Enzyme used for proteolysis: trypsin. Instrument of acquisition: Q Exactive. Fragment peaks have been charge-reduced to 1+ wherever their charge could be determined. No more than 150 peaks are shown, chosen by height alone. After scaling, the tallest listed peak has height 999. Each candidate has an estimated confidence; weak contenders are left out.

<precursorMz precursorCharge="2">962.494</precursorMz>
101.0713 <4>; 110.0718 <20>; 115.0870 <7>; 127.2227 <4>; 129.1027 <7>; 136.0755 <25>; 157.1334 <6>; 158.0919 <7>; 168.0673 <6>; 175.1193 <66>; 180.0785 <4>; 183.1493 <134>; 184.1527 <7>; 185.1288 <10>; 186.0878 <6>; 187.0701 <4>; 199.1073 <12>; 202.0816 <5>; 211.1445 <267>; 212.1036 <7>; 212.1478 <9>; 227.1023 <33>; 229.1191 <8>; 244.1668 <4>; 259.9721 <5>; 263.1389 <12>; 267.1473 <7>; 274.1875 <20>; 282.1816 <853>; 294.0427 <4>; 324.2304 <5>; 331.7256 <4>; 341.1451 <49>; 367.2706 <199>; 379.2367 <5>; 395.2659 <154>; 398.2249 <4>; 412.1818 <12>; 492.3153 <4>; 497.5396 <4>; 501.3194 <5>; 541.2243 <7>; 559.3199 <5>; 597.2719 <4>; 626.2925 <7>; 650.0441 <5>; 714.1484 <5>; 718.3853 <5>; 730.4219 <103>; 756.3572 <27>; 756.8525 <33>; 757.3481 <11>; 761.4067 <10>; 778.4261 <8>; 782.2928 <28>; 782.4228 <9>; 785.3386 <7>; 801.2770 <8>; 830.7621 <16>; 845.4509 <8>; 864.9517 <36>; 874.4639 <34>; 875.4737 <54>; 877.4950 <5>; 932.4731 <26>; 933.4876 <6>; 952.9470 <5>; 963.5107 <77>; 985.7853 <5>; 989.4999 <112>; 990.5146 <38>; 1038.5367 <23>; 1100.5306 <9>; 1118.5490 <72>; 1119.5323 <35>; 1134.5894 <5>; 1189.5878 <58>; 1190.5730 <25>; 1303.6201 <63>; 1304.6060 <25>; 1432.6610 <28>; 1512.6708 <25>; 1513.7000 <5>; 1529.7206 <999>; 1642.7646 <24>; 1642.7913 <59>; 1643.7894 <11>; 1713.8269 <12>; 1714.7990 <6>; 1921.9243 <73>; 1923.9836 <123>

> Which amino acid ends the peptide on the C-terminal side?
R = arginine.

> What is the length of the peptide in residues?
18 amino acid residues.

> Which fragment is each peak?
175.1193 → y1
274.1875 → y2
501.3194 → y4
730.4219 → y6
845.4509 → y7
932.4731 → y8
989.4999 → y9
1118.5490 → y10
1189.5878 → y11
1303.6201 → y12
1432.6610 → y13
1529.7206 → y14
1642.7913 → y15
1713.8269 → y16
211.1445 → b2
282.1816 → b3
395.2659 → b4
492.3153 → b5
158.0919 → y1-NH3
1100.5306 → y10-H2O
756.3572 → y14-H2O^2
756.8525 → y14-NH3^2
718.3853 → b7-NH3
183.1493 → a2
367.2706 → a4
1923.9836 → precursor
157.1334 → int LA-CO
185.1288 → int LA
186.0878 → int NA
187.0701 → int EG
199.1073 → int PE-CO
227.1023 → int PE
341.1451 → int PEN
412.1818 → int PENA
541.2243 → int PENAE
101.0713 → immonium Q
184.1527 → a2 iso1
212.1478 → b2 iso1
757.3481 → y14-NH3^2 iso1
1643.7894 → y15 iso1

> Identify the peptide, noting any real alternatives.
PLALPENAEGSDTQNIVR (prob. 99%)